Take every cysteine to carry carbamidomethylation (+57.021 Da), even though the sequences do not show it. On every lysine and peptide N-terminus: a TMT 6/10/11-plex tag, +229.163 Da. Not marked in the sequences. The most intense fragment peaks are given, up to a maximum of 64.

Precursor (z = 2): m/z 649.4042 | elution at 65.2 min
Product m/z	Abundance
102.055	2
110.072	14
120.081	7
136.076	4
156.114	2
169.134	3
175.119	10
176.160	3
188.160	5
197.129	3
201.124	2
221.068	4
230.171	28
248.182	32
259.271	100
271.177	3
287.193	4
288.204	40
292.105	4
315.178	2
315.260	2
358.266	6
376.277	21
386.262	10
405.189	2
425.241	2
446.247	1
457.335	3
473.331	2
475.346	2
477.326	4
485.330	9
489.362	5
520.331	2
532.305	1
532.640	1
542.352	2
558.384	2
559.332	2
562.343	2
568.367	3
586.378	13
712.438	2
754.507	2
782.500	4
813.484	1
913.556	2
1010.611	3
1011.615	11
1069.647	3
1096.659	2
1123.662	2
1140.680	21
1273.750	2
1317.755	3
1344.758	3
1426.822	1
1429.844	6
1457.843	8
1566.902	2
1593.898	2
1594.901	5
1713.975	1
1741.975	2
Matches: {"GVVTPVIDLR": "99%"}
Mods: only the fixed ones
Theoretical neutral mass: 1296.7968 Da
Share of listed intensity explained: 34%
Source protein: Chemotaxis protein CheW (cheW, P39802)
Species: Bacillus subtilis
Identified fragments: 175.119 is y1 | 230.171 is whole tag | 271.177 is y2-NH3 | 287.193 is b1 | 288.204 is y2 | 358.266 is a2 | 386.262 is b2 | 425.241 is internal-PVID | 457.335 is a3 | 485.330 is b3 | 558.384 is a4 | 568.367 is b4-H2O | 586.378 is b4 | 712.438 is y6 | 754.507 is a6 | 782.500 is b6 | 813.484 is y7 | 1010.611 is b8 | 1011.615 is y9

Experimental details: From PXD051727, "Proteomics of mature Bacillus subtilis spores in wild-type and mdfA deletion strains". Organism: Bacillus subtilis PY79. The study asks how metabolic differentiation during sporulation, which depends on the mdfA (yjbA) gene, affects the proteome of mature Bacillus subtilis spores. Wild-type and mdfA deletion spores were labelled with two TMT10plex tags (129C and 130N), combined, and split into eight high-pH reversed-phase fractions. Enzyme used for proteolysis: trypsin. Instrument | Orbitrap Fusion.